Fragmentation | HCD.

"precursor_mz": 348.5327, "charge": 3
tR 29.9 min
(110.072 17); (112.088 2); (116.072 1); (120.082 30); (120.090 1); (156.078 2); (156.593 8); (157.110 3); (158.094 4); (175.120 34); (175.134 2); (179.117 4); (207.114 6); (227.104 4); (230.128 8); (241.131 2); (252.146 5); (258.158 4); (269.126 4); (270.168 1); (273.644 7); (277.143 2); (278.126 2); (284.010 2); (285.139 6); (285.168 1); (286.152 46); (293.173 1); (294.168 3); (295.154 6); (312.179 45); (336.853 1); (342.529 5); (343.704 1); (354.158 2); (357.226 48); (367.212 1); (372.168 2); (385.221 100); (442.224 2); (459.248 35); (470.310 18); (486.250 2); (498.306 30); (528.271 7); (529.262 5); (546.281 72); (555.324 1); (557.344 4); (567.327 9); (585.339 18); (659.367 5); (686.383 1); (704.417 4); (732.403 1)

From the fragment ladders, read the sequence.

Charge 3+ and m/z 348.5327 put the neutral mass of the precursor at 1042.576 Da.

y series, C-terminal residue first, counted from water plus a proton (19.018):
y1 175.120: +156.102 = R
y2 312.179: +137.059 = H
y3 459.248: +147.069 = F
y4 546.281: +87.033 = S
y5 659.367: +113.086 = L/I
From the final y ion to the full peptide (MH+): 384.22 = residues left unassigned

b ladder, read from the N-terminal end, beginning with a proton (1.007):
b2 286.152: +285.145 = possibly E + R, or V + W (order not shown)
b3 385.221: +99.069 = V
b4 498.306: +113.085 = L/I
b5 585.339: +87.033 = S
b6 732.403: +147.064 = F
Last b -> MH+ - H2O (whole peptide): 293.17 = possibly H + R (order not shown)

So far the sequence reads {285.145}VLSFHR, with masses in place of the unread parts. Each L may be isoleucine.

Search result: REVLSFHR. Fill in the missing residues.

285.145 = RE (calculated 285.144)
Whole peptide: calculated 1042.567 Da, measured 1042.576.

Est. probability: 0.99
Fragment annotation: 110.072 [immonium H], 112.088 [immonium R-NH3], 120.082 [immonium F], 156.593 [y2(2+)], 157.110 [y1-H2O], 158.094 [y1-NH3], 175.120 [y1], 230.128 [y3(2+)], 258.158 [a2], 269.126 [b2-NH3], 273.644 [y4(2+)], 286.152 [b2], 293.173 [b5(2+)], 294.168 [y2-H2O], 295.154 [y2-NH3], 312.179 [y2], 342.529 [precursor-H2O(3+)], 354.158 [SFH-H2O internal], 357.226 [a3], 367.212 [b3-H2O], 372.168 [SFH internal], 385.221 [b3], 442.224 [y3-NH3], 459.248 [y3], 470.310 [a4], 498.306 [b4], 528.271 [y4-H2O], 546.281 [y4], 557.344 [a5], 567.327 [b5-H2O], 585.339 [b5], 659.367 [y5], 704.417 [a6], 732.403 [b6]